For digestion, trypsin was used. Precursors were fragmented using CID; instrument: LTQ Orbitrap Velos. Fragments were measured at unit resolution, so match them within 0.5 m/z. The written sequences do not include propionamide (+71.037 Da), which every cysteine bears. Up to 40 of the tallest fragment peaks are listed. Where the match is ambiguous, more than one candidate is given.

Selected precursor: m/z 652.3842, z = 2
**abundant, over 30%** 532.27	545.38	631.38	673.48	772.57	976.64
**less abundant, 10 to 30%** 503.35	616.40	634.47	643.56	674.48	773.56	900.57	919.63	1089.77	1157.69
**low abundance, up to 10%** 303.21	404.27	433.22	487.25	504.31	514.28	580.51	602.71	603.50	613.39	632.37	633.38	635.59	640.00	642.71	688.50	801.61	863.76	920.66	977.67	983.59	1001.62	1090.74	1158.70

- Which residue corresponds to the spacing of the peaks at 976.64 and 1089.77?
  The interval measures 113.13 and matches leucine or isoleucine (L/I), residue mass 113.08.

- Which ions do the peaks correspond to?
  - y3+, 303.21
- y4+, 404.27
- y5+, 503.35
- y6+, 616.40
- y7+, 673.48
- y8+, 772.57
- y9+, 919.63
- y10+, 976.64
- y11+, 1089.77
- y11++, 545.38
- b5+, 532.27
- b6+, 631.38
- b7+, 688.50
- b8+, 801.61
- b9+, 900.57
- b10+, 1001.62
- b12+, 1157.69
- b5-H2O+, 514.28
- b6-H2O+, 613.39
- b10-H2O+, 983.59
- prec-H2O++, 643.56
- b6+ iso1, 632.37
- y7+ iso1, 674.48
- y8+ iso1, 773.56
- y9+ iso1, 920.66
- y10+ iso1, 977.67
- y11+ iso1, 1090.74
- b12+ iso1, 1158.70

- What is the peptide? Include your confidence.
  VDLGFVGIVTGVK
Probability correct: 0.99

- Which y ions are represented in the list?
  y3, y4, y5, y6, y7, y8, y9, y10 and y11.